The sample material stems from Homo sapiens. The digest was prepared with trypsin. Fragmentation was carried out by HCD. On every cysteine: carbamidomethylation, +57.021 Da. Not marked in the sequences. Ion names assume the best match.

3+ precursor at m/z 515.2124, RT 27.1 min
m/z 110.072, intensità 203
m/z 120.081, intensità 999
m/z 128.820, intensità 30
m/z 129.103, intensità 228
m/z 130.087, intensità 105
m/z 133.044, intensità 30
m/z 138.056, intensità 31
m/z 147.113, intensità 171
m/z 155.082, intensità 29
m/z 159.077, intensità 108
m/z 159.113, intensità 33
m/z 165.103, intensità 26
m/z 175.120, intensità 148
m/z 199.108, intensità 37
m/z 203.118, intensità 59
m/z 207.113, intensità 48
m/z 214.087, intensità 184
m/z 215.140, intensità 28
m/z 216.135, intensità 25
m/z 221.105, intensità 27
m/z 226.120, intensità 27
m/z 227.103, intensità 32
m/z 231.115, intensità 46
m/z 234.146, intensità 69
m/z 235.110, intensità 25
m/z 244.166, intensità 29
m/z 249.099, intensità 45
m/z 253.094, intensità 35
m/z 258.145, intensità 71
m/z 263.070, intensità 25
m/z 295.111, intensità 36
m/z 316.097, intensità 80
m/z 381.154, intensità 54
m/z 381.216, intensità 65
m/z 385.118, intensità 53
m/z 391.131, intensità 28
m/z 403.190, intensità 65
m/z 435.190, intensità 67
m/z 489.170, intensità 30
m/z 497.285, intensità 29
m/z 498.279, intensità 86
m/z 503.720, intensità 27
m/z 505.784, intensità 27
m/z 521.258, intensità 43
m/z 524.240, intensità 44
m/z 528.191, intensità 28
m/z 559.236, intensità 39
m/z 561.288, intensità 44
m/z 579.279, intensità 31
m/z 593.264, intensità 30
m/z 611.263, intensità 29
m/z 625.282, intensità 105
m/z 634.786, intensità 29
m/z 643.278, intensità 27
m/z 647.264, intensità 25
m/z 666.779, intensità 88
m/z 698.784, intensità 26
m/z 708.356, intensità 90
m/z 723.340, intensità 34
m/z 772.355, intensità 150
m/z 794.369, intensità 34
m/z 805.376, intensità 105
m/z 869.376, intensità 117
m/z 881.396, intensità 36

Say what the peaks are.
147.113  y1
234.146  y2
381.216  y3
643.278  y5
869.376  y7
435.190  y7++
503.720  y8++
698.784  y11++
295.111  b2
129.103  y1-H2O
130.087  y1-NH3
216.135  y2-H2O
579.279  y5-CH4SO
805.376  y7-CH4SO
403.190  y7-CH4SO++
559.236  y9-NH3++
666.779  y11-CH4SO++
231.115  b2-CH4SO
611.263  b5-CH4SO
199.108  int PE-CO
207.113  int FS-CO
227.103  int PE
235.110  int FS
263.070  int M[Oxidation]D
381.154  int DQH
391.131  int M[Oxidation]DQ
489.170  int PEM[Oxidation]D
528.191  int M[Oxidation]DQH
110.072  Imm-H
120.081  Imm-F

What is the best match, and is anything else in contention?
  FM[Oxidation]DQHPEM[Oxidation]DFSK, near certain, 99%

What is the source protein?
Nuclear migration protein nudC (NUDC, Q9Y266), residues 316 to 327.

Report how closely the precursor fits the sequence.
Computed m/z 515.2112, giving +2.2 ppm error.

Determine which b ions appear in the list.
b2.